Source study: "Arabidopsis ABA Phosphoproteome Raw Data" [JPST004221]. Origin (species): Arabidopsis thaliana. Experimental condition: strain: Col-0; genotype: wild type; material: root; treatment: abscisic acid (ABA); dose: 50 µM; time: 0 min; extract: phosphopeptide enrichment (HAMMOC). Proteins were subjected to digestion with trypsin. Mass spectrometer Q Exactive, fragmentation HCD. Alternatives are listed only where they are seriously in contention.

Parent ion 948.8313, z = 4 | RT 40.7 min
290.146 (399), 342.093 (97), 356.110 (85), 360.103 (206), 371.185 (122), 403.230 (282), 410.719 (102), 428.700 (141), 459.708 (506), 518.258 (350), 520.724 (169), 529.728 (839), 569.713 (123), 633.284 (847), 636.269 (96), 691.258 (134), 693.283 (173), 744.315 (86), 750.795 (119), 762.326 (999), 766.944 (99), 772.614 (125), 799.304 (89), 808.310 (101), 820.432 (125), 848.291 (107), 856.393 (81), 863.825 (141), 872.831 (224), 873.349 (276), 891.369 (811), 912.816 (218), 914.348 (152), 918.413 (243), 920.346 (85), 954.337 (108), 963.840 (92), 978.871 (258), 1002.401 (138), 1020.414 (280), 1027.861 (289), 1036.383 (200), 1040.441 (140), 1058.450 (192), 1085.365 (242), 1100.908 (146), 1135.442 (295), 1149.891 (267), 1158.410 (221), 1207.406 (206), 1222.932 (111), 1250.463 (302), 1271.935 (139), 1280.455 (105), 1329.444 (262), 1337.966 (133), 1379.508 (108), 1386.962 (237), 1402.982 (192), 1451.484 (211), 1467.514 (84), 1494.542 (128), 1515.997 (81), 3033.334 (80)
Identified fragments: 290.15 [y(2)], 403.23 [y(3)], 518.26 [y(4)], 633.28 [y(5)], 762.33 [y(6)], 891.37 [y(7)], 1020.41 [y(8)], 1135.44 [y(9)], 1250.46 [y(10)], 1379.51 [y(11)], 1494.54 [y(12)], 371.19 [b(6)^2], 856.39 [b(7)], 428.70 [b(7)^2], 1058.45 [b(9)], 529.73 [b(9)^2], 693.28 [b(12)^2], 750.80 [b(13)^2], 808.31 [b(14)^2], 872.83 [b(15)^2], 1027.86 [b(17)^2], 1085.37 [b(18)^2], 1149.89 [b(19)^2], 1207.41 [b(20)^2], 1271.94 [b(21)^2], 848.29 [b(21)^3], 1329.44 [b(22)^2], 1386.96 [b(23)^2], 1451.48 [b(24)^2], 1516.00 [b(25)^2], 744.32 [y(6)-18], 1002.40 [y(8)-18], 1040.44 [b(9)-18], 520.72 [b(9)-18^2], 799.30 [b(14)-18^2], 863.83 [b(15)-18^2], 914.35 [b(16)-98^2], 954.34 [b(16)-18^2], 978.87 [b(17)-98^2], 1036.38 [b(18)-98^2], 1100.91 [b(19)-98^2], 1158.41 [b(20)-98^2], 1222.93 [b(21)-98^2], 1280.46 [b(22)-98^2], 1337.97 [b(23)-98^2], 342.09 [int DDE-18], 360.10 [int DDE]
Peptide candidates:
- RRPTDDDSDPDDDDET[Phospho]EDEDEDDEEEDDLDR, likely
- RRPTDDDS[Phospho]DPDDDDETEDEDEDDEEEDDLDR, long shot
The doubt is over which residue is modified.
Observed mass: 3791.296 Da